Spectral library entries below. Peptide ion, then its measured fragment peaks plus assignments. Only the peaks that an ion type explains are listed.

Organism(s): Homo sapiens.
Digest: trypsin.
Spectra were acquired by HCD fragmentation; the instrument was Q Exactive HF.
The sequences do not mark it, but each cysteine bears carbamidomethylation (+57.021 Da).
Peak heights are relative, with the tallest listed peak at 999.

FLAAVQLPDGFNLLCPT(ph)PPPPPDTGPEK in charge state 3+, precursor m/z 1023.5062
261.16	119	b2
279.07	195	internal PT(ph)
332.20	156	b3
403.23	184	b4
469.24	198	y9^2
474.31	123	a5
502.30	164	b5
517.76	155	y10^2
531.28	196	y5
566.29	999	y11^2
630.36	149	b6
656.33	466	y13-H3PO4^2
705.32	401	y13^2
743.45	350	b7
785.34	454	y14^2
840.41	124	y8
920.44	147	y9-NH3
937.47	406	y9
1034.52	570	y10
1114.54	198	y11-NH3
1131.57	770	y11
1163.53	161	y21^2
1214.60	157	y12-H3PO4
1311.66	223	y13-H3PO4
1409.64	216	y13
P(correct): 99%

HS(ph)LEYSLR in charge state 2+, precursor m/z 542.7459
110.07	224	immonium H
136.08	999	immonium Y
175.12	65	y1
207.09	40	b2-H3PO4
375.24	43	y3
493.76	403	p-H3PO4^2
780.43	63	y6
849.45	92	y7-H3PO4
P(correct): 99%

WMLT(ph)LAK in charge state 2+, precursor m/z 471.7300
129.10	147	y1-H2O
130.09	100	y1-NH3
147.11	173	y1
159.09	999	immonium W
218.15	144	y2
290.13	178	a2
318.13	85	b2
331.23	123	y3
414.27	414	y4-H3PO4
463.22	98	p-NH3^2
512.25	61	y4
527.36	973	y5-H3PO4
625.33	86	y5
658.40	751	y6-H3PO4
756.37	237	y6
P(correct): 99%

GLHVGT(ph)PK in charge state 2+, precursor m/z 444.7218
110.07	207	immonium H
129.10	295	y1-H2O
143.12	147	a2
147.11	124	y1
226.16	100	y2-H2O
244.17	587	y2
290.16	113	b3-H2O
308.17	283	b3
310.68	240	y6-H3PO4^2
359.67	435	y6^2
384.22	110	y4-H3PO4
395.73	999	p-H3PO4^2
407.24	81	b4
482.20	100	y4
483.29	101	y5-H3PO4
547.30	285	b6-H3PO4
581.27	195	y5
620.35	84	y6-H3PO4
718.33	94	y6
P(correct): 99%

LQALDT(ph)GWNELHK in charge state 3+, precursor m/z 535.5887
110.07	197	immonium H
130.09	156	y1-NH3
147.11	396	y1
157.13	574	internal AL-CO
159.09	358	immonium W
185.13	314	internal AL
225.12	609	b2-NH3
242.15	999	b2
284.17	465	y2
300.16	200	internal ALD
313.19	228	b3
397.26	136	y3
483.74	317	y8-H3PO4^2
541.26	734	y9-H3PO4^2
597.80	301	y10-H3PO4^2
633.32	689	y11-H3PO4^2
633.82	761	y11-H3PO4^2 isotope
640.34	424	y5
682.31	325	y11^2
737.83	207	y12-NH3^2
883.44	183	y7
966.48	182	y8-H3PO4
1081.51	352	y9-H3PO4
P(correct): 99%